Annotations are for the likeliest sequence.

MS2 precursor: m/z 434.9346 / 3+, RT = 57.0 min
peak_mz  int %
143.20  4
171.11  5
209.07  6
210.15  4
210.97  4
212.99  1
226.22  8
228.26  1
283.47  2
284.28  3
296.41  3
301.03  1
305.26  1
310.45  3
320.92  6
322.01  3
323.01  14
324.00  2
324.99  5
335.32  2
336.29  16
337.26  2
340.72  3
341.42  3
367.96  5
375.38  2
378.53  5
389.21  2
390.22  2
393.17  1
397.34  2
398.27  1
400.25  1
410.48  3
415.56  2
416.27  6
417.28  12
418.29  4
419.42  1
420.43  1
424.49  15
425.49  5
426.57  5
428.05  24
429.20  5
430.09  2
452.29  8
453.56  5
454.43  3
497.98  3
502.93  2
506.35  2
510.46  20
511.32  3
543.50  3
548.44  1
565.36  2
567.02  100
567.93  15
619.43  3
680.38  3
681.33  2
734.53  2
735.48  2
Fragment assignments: 143.20: a2, 171.11: b2, 424.49: b8^2, 452.29: y8^2, 502.93: y9^2, 510.46: y5-NH3, 511.32: y5-NH3 isotope, 567.02: y10^2
Putative IDs:
1. GLKTGYRAVPLK, 0.95
PTMs: none; Calculated monoisotopic mass: 1301.7820 Da; Matched intensity: 41%; Bond coverage: 4 of 11; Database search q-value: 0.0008; Protein match: 1-phosphatidylinositol 4,5-bisphosphate phosphodiesterase gamma-1 (PLCG1, P19174); Protein's organism: Homo sapiens; Measured neutral mass: 1301.782 Da

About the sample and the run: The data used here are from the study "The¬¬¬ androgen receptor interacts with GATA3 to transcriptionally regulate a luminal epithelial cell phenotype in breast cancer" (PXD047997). Species: Homo sapiens. Recorded for this sample: material: breast cancer cell line chromatin; extract: chromatin immunoprecipitation (RIME). The proteins were cleaved with trypsin. Instrument used: LTQ Orbitrap Velos. Fragmentation used: CID. Fragments were measured at unit resolution, so match them within 0.5 m/z.